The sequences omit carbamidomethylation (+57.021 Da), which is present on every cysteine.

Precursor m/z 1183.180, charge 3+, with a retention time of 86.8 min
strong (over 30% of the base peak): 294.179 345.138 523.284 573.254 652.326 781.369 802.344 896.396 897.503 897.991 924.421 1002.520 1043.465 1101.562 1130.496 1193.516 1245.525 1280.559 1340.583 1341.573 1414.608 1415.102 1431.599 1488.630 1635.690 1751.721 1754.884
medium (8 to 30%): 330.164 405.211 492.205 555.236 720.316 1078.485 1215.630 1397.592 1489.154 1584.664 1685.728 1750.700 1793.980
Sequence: DITGGEFPGDFRNDYIDFGWDSFDEETQFK [secure, 99%]
Calculated mass: 3546.5164 Da; Intensity explained: 57%; Neutral mass: 3546.518 Da; Residues whose order the peaks leave open: D1-T3, G4-E6, P8-I16, T27-Q28, F29-K30
Identified fragments: y2 (294.18), y4 (523.28), y5 (652.33), y6 (781.37), y7 (896.40), y8 (1043.47), y9 (1130.50), y10 (1245.53), y11 (1431.60), y12 (1488.63), y13 (1635.69), y14 (1750.70), y23²⁺ (1414.61), b3 (330.16), b6 (573.25), b7 (720.32), y3-NH3 (405.21), b6-H2O (555.24), int. TGGE (345.14), y23²⁺ iso1 (1415.10)

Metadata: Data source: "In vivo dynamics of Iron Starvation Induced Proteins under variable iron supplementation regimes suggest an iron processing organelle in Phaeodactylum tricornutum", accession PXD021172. This one is from Phaeodactylum tricornutum. The protease used was trypsin. Data acquired on Q Exactive Plus.